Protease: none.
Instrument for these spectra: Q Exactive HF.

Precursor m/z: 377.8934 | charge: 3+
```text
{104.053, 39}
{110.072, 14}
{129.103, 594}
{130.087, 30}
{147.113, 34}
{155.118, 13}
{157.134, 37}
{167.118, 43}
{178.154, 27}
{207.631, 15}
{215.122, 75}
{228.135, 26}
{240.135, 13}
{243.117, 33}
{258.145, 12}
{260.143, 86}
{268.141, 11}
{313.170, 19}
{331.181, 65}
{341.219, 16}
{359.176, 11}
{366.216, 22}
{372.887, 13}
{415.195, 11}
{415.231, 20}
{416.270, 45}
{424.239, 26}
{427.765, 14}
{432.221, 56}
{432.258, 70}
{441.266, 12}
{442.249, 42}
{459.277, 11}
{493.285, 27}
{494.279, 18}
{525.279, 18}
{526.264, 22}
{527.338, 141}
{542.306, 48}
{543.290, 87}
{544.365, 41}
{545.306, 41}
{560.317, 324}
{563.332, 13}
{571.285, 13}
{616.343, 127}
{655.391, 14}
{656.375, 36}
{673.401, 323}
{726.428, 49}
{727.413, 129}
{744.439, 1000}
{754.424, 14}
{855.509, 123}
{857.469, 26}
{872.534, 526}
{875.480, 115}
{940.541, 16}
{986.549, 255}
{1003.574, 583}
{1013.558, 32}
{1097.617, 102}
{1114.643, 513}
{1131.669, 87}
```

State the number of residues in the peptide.
Number of residues: 9.

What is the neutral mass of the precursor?
Mass (neutral) 1130.658 Da, computed as (m/z − 1.00728) × 3.

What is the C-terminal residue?
Lysine, written K.

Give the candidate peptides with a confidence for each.
KMKAIQREK
Chance of being right: 99%
Runners-up: -

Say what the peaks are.
y6 = 744.439; y1-H2O = 129.103; y8 = 1003.574; y7 = 872.534; y4 = 560.317; y5 = 673.401; y8-NH3 = 986.549; y6-NH3 = 727.413; y7-NH3 = 855.509; prec = 1131.669; y4-NH3 = 543.290; b2 = 260.143; y3 = 432.258; MKA internal = 331.181; y6-H2O = 726.428; y4-H2O = 542.306; b4-NH3 = 442.249; immonium M = 104.053; y5-NH3 = 656.375; y1 = 147.113; b2-NH3 = 243.117; y1-NH3 = 130.087; b8++ = 493.285; y3-NH3 = 415.231; y7-H2O++ = 427.765; y5-H2O = 655.391; y2-H2O = 258.145; b4-H2O = 441.266; b4 = 459.277

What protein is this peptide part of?
Epithelial-stromal interaction protein 1 (EPSTI1, Q96J88), residues 155 to 163.

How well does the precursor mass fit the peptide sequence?
The deviation from the calculated m/z of 377.8937 is -0.9 ppm.